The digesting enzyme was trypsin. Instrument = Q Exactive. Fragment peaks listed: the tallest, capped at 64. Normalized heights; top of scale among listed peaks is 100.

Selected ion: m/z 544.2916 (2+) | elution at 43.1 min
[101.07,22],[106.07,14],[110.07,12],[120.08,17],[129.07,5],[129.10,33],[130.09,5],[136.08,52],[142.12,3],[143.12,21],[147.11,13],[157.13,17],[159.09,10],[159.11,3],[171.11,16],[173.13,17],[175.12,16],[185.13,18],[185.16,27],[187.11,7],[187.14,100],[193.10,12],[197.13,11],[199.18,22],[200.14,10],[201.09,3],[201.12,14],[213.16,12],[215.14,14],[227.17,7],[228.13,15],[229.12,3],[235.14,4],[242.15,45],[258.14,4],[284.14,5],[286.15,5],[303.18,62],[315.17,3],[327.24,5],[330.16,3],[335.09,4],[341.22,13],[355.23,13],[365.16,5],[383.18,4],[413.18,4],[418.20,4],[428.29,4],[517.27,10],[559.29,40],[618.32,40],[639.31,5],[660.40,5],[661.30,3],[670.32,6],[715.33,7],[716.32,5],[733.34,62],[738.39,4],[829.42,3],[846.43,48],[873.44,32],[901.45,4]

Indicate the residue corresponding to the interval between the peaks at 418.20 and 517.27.
The separation is 99.07, consistent with valine (V) at residue mass 99.07.

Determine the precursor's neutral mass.
(m/z − 1.00728) × 2 = 1086.569 Da.

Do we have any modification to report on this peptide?
Negative.

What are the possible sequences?
AGILDTVDQR 99%

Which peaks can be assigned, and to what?
  101.07 a2
  129.07 b2
  175.12 y1
  242.15 b3
  286.15 y2-17
  303.18 y2
  327.24 a4
  330.16 int LDT
  355.23 b4
  418.20 y3
  517.27 y4
  618.32 y5
  715.33 y6-18
  716.32 y6-17
  733.34 y6
  846.43 y7

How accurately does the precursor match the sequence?
The mass error is +1.6 ppm, as the calculated m/z is 544.2907.